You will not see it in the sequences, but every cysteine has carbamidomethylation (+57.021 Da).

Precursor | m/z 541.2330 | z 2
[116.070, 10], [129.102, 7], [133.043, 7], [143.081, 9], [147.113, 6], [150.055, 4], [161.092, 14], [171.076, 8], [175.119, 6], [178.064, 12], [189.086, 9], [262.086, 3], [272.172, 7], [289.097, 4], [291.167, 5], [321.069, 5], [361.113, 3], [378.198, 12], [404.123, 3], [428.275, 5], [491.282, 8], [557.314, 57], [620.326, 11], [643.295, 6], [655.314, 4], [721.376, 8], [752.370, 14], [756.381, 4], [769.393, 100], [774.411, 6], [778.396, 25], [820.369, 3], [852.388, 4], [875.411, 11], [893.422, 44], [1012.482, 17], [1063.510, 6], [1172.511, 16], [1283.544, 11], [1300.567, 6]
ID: NM[+15.9949]IM[+15.9949]QCPR [probable]
Modifications: oxidation on M2 and oxidation on M4
Molecular formula: C41H72N14O14S3
Monoisotopic mass: 1080.4515 Da
Mass error: -0.0 ppm
Matched intensity: 7%
Backbone bonds with an ion: 3 of 7
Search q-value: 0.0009
Protein: Uncharacterized protein (g.13671, A0A1B6GAG9)
Measured neutral mass: 1080.451 Da
Residues the ladder does not order: N1-M2, I3-C6
Ion assignments: 272.172 is y2, 133.043 is C(cam) immonium, 175.119 is y1, 643.295 is y5-CH4SO, 756.381 is y6-CH4SO, 820.369 is y6, 262.086 is b2
Another precursor seems to contribute: CCQCGADPDERPR (3+), giving 321.069 is b2, 428.275 is y3, 557.314 is y4, 769.393 is y6, 1012.482 is y9, 1172.511 is y10, 1300.567 is y11

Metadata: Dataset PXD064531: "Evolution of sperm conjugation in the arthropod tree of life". Conditions of this sample: organism: Cuerna striata; material: spermatostyles (pooled from several males); extract: SDS-PAGE gel slice, in-gel tryptic digest; fraction: gel slice 4. Cleavage enzyme: trypsin. Spectrometer: Orbitrap Fusion Lumos.